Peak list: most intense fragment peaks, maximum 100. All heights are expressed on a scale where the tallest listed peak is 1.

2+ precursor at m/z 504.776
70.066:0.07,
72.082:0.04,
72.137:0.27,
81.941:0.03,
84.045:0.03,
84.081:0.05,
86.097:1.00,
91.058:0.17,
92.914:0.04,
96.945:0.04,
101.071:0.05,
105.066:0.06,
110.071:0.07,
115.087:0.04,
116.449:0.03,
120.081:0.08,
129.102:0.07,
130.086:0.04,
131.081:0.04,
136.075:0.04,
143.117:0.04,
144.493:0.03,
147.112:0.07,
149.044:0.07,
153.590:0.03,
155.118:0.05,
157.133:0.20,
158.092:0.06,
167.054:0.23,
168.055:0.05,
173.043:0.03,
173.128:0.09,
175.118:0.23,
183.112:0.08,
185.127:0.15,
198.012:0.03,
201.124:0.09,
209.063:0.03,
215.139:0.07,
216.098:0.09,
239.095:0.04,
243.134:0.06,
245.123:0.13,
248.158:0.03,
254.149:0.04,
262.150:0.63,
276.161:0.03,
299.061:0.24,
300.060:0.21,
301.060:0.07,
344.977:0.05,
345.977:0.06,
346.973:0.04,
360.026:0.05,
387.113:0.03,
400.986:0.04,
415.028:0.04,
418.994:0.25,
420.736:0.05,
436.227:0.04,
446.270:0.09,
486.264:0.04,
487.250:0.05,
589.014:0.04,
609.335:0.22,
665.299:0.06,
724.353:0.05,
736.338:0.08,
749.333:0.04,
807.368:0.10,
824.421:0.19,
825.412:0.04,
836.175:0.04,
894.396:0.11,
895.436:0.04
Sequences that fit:
#1 LASQYAVTR (0.99)
Chemical formula: C44H73N13O14
Monoisotopic mass: 1007.5400 Da
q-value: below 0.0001
Protein match: histidine kinase (NITMOv2_4074, A0A0K2GHM6)
Residues: 478-486
Taxon: Nitrospira moscoviensis
Precursor neutral mass: 1007.537 Da
Peak assignments:
- 86.097: imm(L/I)
- 175.118: y_1
- 609.335: y_5
- 157.133: a_2
- 824.421: y_7
- 185.127: b_2
- 446.270: y_4
- 158.092: y_1-NH3
- 101.071: imm(Q)
- 136.075: imm(Y)
- 254.149: b_3-H2O
- 72.082: imm(V)
- 84.045: imm(Q-NH3)
- 276.161: y_2
Likely interfering peptide: LSAANDNFR (2+, m/z 504.25): b_2 201.124, y_3 436.227, y_5 665.299, y_6 736.338, y_7 807.368, y_8 894.396

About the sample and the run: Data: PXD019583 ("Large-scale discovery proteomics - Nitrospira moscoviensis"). The biological material was derived from Nitrospira moscoviensis. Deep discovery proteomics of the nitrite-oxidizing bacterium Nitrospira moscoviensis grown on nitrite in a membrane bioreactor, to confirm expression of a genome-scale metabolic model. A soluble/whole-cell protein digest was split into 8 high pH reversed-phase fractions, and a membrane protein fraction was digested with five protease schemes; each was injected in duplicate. Sample conditions: run type: fraction series; strain: M-1; genome: NZ_CP011801.1; material: cells; medium: NOB mineral salts medium with nitrite; setting: membrane bioreactor, steady state; extract: soluble protein fraction, high pH reversed-phase fractionated; fraction: high pH fraction 8. The digestion used trypsin. These spectra were measured on Q Exactive.